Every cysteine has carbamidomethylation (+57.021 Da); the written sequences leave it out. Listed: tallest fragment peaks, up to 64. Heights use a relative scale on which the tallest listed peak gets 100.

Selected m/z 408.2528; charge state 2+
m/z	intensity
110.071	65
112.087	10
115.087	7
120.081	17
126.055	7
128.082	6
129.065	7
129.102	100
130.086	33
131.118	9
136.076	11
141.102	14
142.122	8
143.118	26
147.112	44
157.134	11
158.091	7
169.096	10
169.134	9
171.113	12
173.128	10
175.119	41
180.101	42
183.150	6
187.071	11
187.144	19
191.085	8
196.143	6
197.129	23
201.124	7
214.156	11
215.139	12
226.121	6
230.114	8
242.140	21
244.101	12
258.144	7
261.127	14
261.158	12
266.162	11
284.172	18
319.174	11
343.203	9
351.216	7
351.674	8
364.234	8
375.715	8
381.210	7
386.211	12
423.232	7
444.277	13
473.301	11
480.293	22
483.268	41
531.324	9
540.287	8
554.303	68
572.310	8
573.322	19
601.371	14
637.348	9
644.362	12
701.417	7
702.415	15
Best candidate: LTQLVNK
Reliability: very high
Modified residues: none | Molecular formula: C36H66N10O11 | Precursor mass error: -0.3 ppm | Share of listed intensity explained: 28% | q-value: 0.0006 | Neutral mass: 814.491 Da | Order not shown by the fragments: L4-V5
Fragment matches:
y1	147.112
y2	261.158
y4	473.301
y5	601.371
y6	702.415
b2	215.139
b3	343.203
y1-H2O	129.102
y1-NH3	130.086
b2-H2O	197.129
a2	187.144

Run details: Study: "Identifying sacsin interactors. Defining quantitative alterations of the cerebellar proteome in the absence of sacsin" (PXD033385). Organisms in this study: Homo sapiens and Mus musculus. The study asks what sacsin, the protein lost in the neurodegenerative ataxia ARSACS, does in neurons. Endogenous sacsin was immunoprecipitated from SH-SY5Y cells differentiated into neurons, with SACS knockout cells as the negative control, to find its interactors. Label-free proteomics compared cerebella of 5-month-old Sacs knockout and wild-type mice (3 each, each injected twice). The sample: strain: C57BL/6; material: cerebellum; genotype: wild type; extract: whole tissue lysate (8 M urea); method: Orbitrap Exploris 480. Enzymatic digestion was performed using trypsin. The fragments were produced by HCD.